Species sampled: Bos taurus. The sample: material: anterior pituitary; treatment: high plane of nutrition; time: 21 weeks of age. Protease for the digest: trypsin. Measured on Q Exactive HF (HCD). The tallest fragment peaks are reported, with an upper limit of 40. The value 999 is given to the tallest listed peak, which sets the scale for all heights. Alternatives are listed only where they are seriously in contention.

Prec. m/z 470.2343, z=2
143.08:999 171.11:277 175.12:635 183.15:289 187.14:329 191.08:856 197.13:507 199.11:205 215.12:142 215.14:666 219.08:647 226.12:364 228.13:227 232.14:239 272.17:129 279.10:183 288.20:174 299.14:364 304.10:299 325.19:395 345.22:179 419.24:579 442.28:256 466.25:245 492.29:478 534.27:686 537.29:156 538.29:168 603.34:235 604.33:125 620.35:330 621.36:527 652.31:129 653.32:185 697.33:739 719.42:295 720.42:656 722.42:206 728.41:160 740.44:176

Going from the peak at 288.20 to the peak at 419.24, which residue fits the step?
Gap 131.04: methionine (M), residue mass 131.04.

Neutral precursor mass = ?
938.454 Da [(m/z − 1.00728) × 2].

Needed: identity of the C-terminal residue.
R, that is, arginine.

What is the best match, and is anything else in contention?
EIYDMIR 99%

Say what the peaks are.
{"175.12": "y1", "288.20": "y2", "419.24": "y3", "534.27": "y4", "697.33": "y5", "215.14": "a2"}

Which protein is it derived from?
Inactive hydroxysteroid dehydrogenase-like protein 1 (HSDL1, A5PJF6), residues 131 to 137.

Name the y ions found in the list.
y1, y2, y3, y4 and y5.